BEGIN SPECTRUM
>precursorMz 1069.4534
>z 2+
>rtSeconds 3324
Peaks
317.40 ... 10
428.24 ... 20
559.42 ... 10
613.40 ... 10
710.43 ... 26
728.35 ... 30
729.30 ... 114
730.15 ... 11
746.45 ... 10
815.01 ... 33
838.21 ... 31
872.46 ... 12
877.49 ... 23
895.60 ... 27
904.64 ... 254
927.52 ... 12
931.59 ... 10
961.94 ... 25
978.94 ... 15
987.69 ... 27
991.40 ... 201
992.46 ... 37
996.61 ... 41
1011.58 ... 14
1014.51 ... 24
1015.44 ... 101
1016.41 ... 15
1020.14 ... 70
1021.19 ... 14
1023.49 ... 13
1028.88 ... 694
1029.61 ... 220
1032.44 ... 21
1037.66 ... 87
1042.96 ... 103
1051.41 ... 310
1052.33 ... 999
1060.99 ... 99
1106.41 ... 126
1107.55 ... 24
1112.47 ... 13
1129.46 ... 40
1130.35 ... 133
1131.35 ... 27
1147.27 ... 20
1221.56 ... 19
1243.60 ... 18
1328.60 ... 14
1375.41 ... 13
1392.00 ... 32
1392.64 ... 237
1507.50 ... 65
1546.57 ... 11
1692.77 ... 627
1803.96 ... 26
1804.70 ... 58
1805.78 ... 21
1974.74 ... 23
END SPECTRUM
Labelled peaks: y8+ at 877.49; y9+ at 991.40; y10+ at 1106.41; y13+ at 1392.64; y14+ at 1507.50; y16+ at 1692.77; y17++ at 904.64; y18++ at 961.94; b10+ at 1032.44; y17-H2O++ at 895.60; b7-H2O+ at 728.35; b7-NH3+ at 729.30; b10-H2O+ at 1014.51; b10-NH3+ at 1015.44; b11-H2O+ at 1129.46; b11-NH3+ at 1130.35; b17-NH3+ at 1804.70; b19-NH3+ at 1974.74; b7-NH3+ M+1 at 730.15; y9+ M+1 at 992.46; b10-NH3+ M+1 at 1016.41; y10+ M+1 at 1107.55; b11-NH3+ M+1 at 1131.35; b17-NH3+ M+1 at 1805.78
Likeliest peptide: QSDDGKDGNDDNGNM[Oxidation]LEGLK
Probability correct: 99%
Competing matches: none in contention
Mods: oxidation on M15
Elemental formula: C82H132N26O39S
Calculated monoisotopic mass: 2136.8866 Da
Error: +2.7 ppm
Intensity explained: 43%
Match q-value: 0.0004
Protein's organism: Trichonephila clavipes
Precursor neutral mass: 2136.892 Da
Residues the ladder does not order: Q1-S2, G5-K6, G8-D10, G13-K20

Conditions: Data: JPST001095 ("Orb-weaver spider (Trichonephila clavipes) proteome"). The sample under study is from Trichonephila clavipes. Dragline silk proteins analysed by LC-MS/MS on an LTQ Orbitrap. Conditions of this sample: material: dragline silk. Cleaved with trypsin. Mass spectrometer used: LTQ Orbitrap. MS2 resolution: low (0.5 m/z tolerance).